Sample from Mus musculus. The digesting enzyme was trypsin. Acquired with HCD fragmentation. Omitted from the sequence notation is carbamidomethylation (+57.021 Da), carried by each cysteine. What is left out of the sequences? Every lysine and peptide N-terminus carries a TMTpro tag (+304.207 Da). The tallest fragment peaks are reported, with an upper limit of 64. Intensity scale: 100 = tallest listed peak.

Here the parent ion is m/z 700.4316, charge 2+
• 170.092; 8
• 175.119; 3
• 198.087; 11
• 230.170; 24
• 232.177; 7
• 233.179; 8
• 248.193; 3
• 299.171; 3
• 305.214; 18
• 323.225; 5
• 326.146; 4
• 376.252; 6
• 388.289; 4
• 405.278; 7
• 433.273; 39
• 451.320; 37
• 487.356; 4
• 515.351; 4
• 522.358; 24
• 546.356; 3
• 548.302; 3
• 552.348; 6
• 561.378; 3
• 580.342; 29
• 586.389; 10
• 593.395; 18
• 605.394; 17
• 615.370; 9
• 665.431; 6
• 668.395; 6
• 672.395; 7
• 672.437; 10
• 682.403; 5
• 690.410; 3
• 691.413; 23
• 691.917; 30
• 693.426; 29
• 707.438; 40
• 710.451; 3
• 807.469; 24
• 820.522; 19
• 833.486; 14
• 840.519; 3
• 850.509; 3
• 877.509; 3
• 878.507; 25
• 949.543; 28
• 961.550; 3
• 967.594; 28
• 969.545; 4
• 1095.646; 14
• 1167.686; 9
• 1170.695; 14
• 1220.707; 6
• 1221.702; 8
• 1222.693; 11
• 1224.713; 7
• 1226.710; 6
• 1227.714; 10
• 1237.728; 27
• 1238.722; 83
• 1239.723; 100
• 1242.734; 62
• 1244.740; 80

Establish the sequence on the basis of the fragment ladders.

The precursor is at m/z 700.4316, its charge is 2+, and its neutral mass is 1398.849 Da.

From the C-terminus, the y series, with water plus one proton (19.018) as its origin:
y1 451.320: +432.302 = K(+304.21)
y2 522.358: +71.038 = A
y3 593.395: +71.037 = A
y4 707.438: +114.043 = N
y5 820.522: +113.084 = L/I
y6 967.594: +147.072 = F
MH+ exceeds the last y ion by 432.26, corresponding to Q with the terminal +304.21

Beginning at a proton (1.007), read the b ions from the N-terminus:
b1 433.273: +432.266 = Q with the terminal +304.21
b2 580.342: +147.069 = F
b3 693.426: +113.084 = L/I
b4 807.469: +114.043 = N
b5 878.507: +71.038 = A
b6 949.543: +71.036 = A
MH+ minus water minus the last b ion: 432.30 = K(+304.21)

The peptide matched here is QFINAAK; its mass is calculated as 1398.848 Da. Note that the steps do not separate L from I.

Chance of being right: 0.99
Explained peaks:
| m/z | ion |
|---|---|
| 299.17 | internal-INA |
| 305.21 | tag ion |
| 405.28 | a1 |
| 433.27 | b1 |
| 451.32 | y1 |
| 522.36 | y2 |
| 552.35 | a2 |
| 580.34 | b2 |
| 593.40 | y3 |
| 665.43 | a3 |
| 690.41 | y4-NH3 |
| 691.92 | precursor-NH3²⁺ |
| 693.43 | b3 |
| 707.44 | y4 |
| 807.47 | b4 |
| 820.52 | y5 |
| 850.51 | a5 |
| 878.51 | b5 |
| 949.54 | b6 |
| 967.59 | y6 |